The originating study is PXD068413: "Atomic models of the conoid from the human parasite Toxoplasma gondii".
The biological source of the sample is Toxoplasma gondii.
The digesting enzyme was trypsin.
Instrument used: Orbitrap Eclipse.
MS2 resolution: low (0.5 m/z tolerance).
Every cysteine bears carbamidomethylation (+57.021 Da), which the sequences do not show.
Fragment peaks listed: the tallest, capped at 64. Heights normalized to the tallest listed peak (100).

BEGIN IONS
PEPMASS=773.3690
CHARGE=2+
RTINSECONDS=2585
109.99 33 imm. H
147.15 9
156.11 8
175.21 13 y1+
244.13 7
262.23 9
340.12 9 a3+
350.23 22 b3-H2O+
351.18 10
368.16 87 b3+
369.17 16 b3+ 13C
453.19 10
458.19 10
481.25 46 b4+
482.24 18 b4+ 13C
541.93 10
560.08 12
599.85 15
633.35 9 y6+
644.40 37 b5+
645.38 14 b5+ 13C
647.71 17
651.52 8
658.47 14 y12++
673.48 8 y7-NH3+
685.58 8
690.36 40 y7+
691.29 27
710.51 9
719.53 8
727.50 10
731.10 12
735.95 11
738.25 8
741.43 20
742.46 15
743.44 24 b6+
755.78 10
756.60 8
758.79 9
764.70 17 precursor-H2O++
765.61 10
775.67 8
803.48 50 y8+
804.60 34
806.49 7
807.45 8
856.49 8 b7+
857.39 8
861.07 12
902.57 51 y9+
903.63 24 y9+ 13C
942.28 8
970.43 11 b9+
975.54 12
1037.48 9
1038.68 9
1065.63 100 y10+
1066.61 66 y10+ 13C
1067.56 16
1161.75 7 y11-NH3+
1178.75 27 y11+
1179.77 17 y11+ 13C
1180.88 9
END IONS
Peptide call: DDHLYVLGGTNGER
ID confidence: 99%
Mods: none
Error: +1.0 ppm
Explained intensity: 64%
Backbone bonds with an ion: 9 of 13
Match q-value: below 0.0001
Organism: Toxoplasma gondii
Residues the ladder does not order: T10-E13